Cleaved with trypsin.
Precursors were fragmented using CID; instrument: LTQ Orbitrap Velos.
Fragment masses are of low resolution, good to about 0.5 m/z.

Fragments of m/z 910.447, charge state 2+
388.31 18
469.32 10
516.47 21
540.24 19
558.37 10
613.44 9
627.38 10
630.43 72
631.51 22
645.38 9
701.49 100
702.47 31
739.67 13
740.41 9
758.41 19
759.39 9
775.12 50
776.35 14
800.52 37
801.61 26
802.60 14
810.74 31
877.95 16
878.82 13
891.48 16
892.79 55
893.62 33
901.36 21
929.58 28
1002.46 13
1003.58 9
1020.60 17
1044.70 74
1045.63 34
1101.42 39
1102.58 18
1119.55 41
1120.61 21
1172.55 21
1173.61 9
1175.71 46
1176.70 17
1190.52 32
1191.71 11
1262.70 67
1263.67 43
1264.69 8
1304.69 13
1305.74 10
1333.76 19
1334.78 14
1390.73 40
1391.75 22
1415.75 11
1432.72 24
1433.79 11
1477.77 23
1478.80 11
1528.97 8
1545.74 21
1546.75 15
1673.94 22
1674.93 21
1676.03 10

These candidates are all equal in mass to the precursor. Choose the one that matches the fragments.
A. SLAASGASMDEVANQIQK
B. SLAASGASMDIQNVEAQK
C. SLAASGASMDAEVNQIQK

Option A.

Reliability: near certain
What each peak is:
| m/z | ion |
|---|---|
| 388.31 | y3 |
| 516.47 | y4 |
| 630.43 | y5 |
| 701.49 | y6 |
| 800.52 | y7 |
| 929.58 | y8 |
| 1044.70 | y9 |
| 1175.71 | y10 |
| 1262.70 | y11 |
| 1333.76 | y12 |
| 1390.73 | y13 |
| 1477.77 | y14 |
| 739.67 | y14^2 |
| 775.12 | y15^2 |
| 810.74 | y16^2 |
| 558.37 | b7 |
| 645.38 | b8 |
| 891.48 | b10 |
| 1020.60 | b11 |
| 1119.55 | b12 |
| 1190.52 | b13 |
| 1304.69 | b14 |
| 1432.72 | b15 |
| 1545.74 | b16 |
| 1673.94 | b17 |
| 613.44 | y5-17 |
| 469.32 | b6-18 |
| 627.38 | b8-18 |
| 758.41 | b9-18 |
| 1002.46 | b11-18 |
| 1172.55 | b13-18 |
| 1415.75 | b15-17 |
| 901.36 | precursor-18^2 |
| 631.51 | y5 isotope |
| 702.47 | y6 isotope |
| 759.39 | b9-18 isotope |
| 1003.58 | b11-18 isotope |
| 1045.63 | y9 isotope |
| 1120.61 | b12 isotope |
| 1173.61 | b13-18 isotope |
| 1176.70 | y10 isotope |
| 1191.71 | b13 isotope |
| 1263.67 | y11 isotope |
| 1305.74 | b14 isotope |
| 1334.78 | y12 isotope |
| 1391.75 | y13 isotope |
| 1433.79 | b15 isotope |
| 1478.80 | y14 isotope |
| 1546.75 | b16 isotope |
| 1674.93 | b17 isotope |